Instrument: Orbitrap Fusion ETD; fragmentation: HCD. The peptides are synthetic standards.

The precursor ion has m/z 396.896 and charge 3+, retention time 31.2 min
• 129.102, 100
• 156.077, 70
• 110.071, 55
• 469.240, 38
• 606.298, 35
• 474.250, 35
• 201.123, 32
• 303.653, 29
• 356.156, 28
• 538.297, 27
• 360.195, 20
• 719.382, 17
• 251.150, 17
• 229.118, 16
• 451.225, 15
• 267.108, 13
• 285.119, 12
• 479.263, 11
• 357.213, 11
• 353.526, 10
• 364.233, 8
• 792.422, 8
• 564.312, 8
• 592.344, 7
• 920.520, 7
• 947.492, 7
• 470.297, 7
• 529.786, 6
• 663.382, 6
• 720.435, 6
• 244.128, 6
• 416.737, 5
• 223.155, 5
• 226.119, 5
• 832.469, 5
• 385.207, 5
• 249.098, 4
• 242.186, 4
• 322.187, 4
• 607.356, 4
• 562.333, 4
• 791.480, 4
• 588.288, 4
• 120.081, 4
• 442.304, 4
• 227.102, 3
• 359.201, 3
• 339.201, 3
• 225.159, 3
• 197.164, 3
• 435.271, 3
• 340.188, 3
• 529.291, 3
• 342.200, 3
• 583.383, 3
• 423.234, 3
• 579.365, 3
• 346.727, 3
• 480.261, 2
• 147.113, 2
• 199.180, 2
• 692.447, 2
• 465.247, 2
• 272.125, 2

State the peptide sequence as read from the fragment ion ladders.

Converting the precursor at m/z 396.896 (3+) to neutral mass gives 1187.666 Da.

y ladder (C-terminus first), start = water + proton (19.018):
y1 156.077: +137.059 = H
y2 285.119: +129.042 = E
y3 356.156: +71.037 = A
y4 469.240: +113.084 = L/I
y5 606.298: +137.058 = H
y6 719.382: +113.084 = L/I
y7 832.469: +113.087 = L/I
y8 947.492: +115.023 = D
Step from the last y ion to MH+: 241.18 = possibly K + L/I (order not shown)

b ions: N-terminus first, starting mass one proton (1.007):
b2 242.186: +241.179 = possibly K + L/I (order not shown)
b3 357.213: +115.027 = D
b4 470.297: +113.084 = L/I
b5 583.383: +113.086 = L/I
b6 720.435: +137.052 = H

These steps get as far as (241.179 Da)DLLHLAEH, leaving the gaps open. Any L could be I.

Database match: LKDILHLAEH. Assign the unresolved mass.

241.179: LK, 241.179 by calculation
Its calculated mass is 1187.666 Da, and the precursor gives 1187.666.

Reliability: 0.99
Ions assigned: 110.07 is imm H, 156.08 is y1, 201.12 is int DI-CO, 223.16 is int LH-CO, 225.16 is b2-NH3, 226.12 is y4-H2O²⁺, 229.12 is int DI, 242.19 is b2, 244.13 is int KD, 251.15 is int LH, 267.11 is y2-H2O, 285.12 is y2, 303.65 is y5²⁺, 322.19 is int HLA, 339.20 is b3-H2O, 340.19 is b3-NH3, 342.20 is int DIL, 356.16 is y3, 357.21 is b3, 359.20 is y9³⁺, 360.20 is y6²⁺, 364.23 is int ILH, 416.74 is y7²⁺, 435.27 is int LHLA, 442.30 is a4, 451.23 is y4-H2O, 465.25 is y8-H2O²⁺, 469.24 is y4, 470.30 is b4, 474.25 is y8²⁺, 479.26 is int DILH, 480.26 is int DILH M+1, 529.29 is y9-H2O²⁺, 529.79 is y9-NH3²⁺, 538.30 is y9²⁺, 583.38 is b5, 588.29 is y5-H2O, 606.30 is y5, 692.45 is a6, 719.38 is y6, 720.44 is b6, 832.47 is y7, 947.49 is y8